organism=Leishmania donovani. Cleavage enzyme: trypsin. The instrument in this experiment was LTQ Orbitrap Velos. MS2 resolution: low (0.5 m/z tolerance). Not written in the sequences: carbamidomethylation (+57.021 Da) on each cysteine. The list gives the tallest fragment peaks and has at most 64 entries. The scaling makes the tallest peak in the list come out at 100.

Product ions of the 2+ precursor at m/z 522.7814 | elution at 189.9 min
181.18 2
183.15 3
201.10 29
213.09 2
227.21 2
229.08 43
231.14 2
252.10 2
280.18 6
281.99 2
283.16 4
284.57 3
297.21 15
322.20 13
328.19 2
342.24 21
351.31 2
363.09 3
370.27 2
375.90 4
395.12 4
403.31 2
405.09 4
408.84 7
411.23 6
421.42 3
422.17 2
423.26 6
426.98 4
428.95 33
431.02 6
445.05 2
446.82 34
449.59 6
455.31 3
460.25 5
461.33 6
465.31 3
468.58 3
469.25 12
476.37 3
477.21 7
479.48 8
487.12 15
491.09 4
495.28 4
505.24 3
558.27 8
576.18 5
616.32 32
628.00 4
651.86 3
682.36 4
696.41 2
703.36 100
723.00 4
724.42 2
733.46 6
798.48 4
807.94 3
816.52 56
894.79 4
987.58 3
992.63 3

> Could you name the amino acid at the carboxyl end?
Arginine [R].

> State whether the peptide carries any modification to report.
None.

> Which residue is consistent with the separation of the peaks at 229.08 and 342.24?
The gap is 113.16, which matches leucine or isoleucine (L/I), residue mass 113.08.

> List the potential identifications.
* DLLSFFFR (prob. 0.99)

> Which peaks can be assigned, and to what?
201.10 -> a2; 229.08 -> b2; 322.20 -> y2; 342.24 -> b3; 411.23 -> b4-H2O; 465.31 -> y7 2+; 469.25 -> y3; 558.27 -> b5-H2O; 616.32 -> y4; 703.36 -> y5; 798.48 -> y6-H2O; 816.52 -> y6

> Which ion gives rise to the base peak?
m/z 703.36 corresponds to y5, i.e. the last 5 residues (SFFFR), charge 1+.

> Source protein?
peptide-methionine (S)-S-oxide reductase (CGC20_1390, A0A3S7WQ22), residues 74 to 81 (shared; other genes: 1).

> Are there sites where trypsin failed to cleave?
No site was missed.